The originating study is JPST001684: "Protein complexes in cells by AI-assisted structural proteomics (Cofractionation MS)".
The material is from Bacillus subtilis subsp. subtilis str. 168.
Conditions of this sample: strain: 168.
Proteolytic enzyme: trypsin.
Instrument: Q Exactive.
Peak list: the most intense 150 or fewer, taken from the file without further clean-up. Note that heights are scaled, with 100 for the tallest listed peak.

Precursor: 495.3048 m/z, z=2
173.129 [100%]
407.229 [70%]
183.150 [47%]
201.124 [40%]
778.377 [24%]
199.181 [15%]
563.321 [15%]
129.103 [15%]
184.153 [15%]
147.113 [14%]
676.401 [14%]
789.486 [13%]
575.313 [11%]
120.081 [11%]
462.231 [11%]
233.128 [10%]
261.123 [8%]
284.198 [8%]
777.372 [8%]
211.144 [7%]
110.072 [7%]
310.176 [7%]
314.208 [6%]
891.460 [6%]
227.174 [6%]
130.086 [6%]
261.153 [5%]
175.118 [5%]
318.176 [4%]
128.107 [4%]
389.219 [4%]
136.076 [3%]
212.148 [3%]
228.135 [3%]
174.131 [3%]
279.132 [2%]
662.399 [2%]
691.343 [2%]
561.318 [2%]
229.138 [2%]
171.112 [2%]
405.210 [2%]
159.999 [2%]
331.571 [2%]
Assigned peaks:
y1 147.113
y2 310.176
y3 407.229
y5 563.321
y6 676.401
y7 789.486
b2 201.124
b3 314.208
y1-H2O 129.103
y1-NH3 130.086
y3-H2O 389.219
a2 173.129
int(IG) 171.112
int(II-CO) 199.181
int(II) 227.174
int(PY-CO) 233.128
int(PY) 261.123
int(IIG) 284.198
immonium Y 136.076
a2+i 174.131
Proposed sequence: SIIIGVPYK 0.99
Modified residues: none | Theoretical neutral mass: 988.5957 Da | Share of listed intensity explained: 66% | Bonds covered: 6 of 8 | Taxon: Bacillus subtilis | Neutral mass: 988.595 Da | Order taken from the database: S1-I2, G5-V6